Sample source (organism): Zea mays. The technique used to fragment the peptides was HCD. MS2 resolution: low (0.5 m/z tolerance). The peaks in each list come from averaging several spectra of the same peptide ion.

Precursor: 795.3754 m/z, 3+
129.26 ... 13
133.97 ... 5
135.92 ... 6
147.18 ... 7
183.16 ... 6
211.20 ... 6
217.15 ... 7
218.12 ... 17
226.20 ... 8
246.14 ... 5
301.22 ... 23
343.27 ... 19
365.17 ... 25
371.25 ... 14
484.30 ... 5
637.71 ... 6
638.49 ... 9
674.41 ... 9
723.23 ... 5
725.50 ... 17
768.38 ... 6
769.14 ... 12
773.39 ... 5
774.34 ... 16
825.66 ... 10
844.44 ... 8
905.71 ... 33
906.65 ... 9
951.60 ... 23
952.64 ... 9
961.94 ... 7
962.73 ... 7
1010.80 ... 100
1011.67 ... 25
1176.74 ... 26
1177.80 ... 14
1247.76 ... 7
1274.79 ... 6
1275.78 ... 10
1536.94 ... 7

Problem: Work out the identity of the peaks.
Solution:
147.18	y1
246.14	y2
343.27	y3
725.50	y7
951.60	y9
1176.74	y11
1247.76	y12
1536.94	y14
769.14	y14++
825.66	y15++
905.71	y16++
1010.80	y18++
674.41	y18+++
723.23	y19+++
218.12	b2
365.17	b3
183.16	b3++
129.26	y1-H2O
952.64	y9 13C
1177.80	y11 13C

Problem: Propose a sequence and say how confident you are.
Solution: C[Carbamidomethyl]GM[Oxidation]PLC[Carbamidomethyl]IC[Carbamidomethyl]EAPKPEPSPTPVK (0.99)

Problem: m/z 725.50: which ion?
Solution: The peak at m/z 725.50 comes from y7, that is, the last 7 residues (PSPTPVK), charge 1+.

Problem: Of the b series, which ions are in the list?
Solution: b2 and b3.

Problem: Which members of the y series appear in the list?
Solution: y1, y2, y3, y7, y9, y11, y12, y14, y15, y16, y18 and y19.

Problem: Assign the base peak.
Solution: Ion: y18++. m/z: 1010.80. Corresponds to the last 18 residues (PLCICEAPKPEPSPTPVK), charge 2+.